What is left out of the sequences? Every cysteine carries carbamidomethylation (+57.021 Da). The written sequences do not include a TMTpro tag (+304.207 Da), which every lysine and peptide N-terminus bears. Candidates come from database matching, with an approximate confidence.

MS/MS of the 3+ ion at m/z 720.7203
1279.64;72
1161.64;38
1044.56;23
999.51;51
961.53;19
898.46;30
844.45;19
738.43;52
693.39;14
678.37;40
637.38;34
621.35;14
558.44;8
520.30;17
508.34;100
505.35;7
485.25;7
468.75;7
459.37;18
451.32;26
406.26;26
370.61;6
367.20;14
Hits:
1) SQTGPSVTVTCTEGK, 99%
Chemical formula: C78[13C]14H156N20[15N]4O32S
Precursor mass error: +0.1 ppm
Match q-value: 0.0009
From protein: Pappalysin-1 (PAPPA, Q13219)
Position in protein: 1259-1273
Assignments:
451.32: y1
508.34: y2
520.30: b2
621.35: b3
637.38: y3
678.37: b4
738.43: y4
844.45: b6-H2O
898.46: y5
961.53: b7
999.51: y6
1044.56: b8-H2O
1161.64: b9

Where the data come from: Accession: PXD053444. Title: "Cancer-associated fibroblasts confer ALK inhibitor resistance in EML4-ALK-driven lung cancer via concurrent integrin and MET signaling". In terms of species, the sample is from Homo sapiens. Urea lysis, reduction/alkylation, Lys-C digestion, TMTpro 16-plex labelling, pooling, high-pH reversed-phase fractionation into 24 concatenated fractions; nanoLC C18 120-min gradient, Q Exactive HF-X, top-20 DDA. The sample: run type: fraction series; extract: whole proteome (no phospho-enrichment); tmt channels: vehicle (DMSO) or ALK inhibitor (AL1), monoculture or coculture with fibroblasts, 4 replicates each; fraction: 12.